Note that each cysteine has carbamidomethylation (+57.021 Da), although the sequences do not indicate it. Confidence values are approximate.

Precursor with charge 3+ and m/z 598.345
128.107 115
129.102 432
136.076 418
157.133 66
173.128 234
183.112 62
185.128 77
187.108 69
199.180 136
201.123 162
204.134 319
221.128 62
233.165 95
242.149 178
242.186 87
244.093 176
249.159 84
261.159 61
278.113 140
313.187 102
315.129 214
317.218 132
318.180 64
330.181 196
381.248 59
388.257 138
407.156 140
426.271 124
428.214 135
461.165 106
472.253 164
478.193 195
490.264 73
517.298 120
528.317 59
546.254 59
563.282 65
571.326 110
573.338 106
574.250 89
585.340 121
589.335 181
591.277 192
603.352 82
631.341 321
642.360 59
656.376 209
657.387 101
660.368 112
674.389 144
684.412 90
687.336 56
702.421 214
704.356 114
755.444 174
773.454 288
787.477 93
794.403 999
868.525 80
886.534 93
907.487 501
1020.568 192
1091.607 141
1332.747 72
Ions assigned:
136.08,immonium Y
157.13,internal AL-CO
173.13,a(2)
183.11,b(2)-H2O
185.13,internal AL
187.11,y(2)-NH3
201.12,b(2)
204.13,y(2)
233.17,internal FL-CO
242.15,internal LGA
242.19,internal LK
244.09,internal NE
261.16,internal FL
278.11,internal YN
313.19,internal GALA
315.13,internal NEA
317.22,y(3)
318.18,internal FLG
330.18,b(3)-H2O
388.26,y(4)
407.16,internal YNE
428.21,internal NEAL
478.19,internal YNEA
517.30,y(5)
571.33,b(6)-H2O
589.34,b(6)
631.34,y(6)
684.41,b(7)-H2O
702.42,b(7)
755.44,b(8)-H2O
773.45,b(8)
794.40,y(7)
868.53,b(9)-H2O
886.53,b(9)
907.49,y(8)
1020.57,y(9)
1091.61,y(10)
1332.75,y(13)
Best candidate: VTFLGALALIYNEALKG, near certain
Modifications: none
Calculated monoisotopic mass: 1792.0135 Da
Cleavages seen: 12 of 16
From protein: Protein S100-A6 (S100A6, P06703)
Taxon: Homo sapiens

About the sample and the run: This one is from Homo sapiens. Sample conditions: material: lung tissue; clinical group: adjacent non-malignant lung tissue; method: nanoLC-MS/MS, Q Exactive Plus, data-dependent, label-free. Fragmentation type: HCD.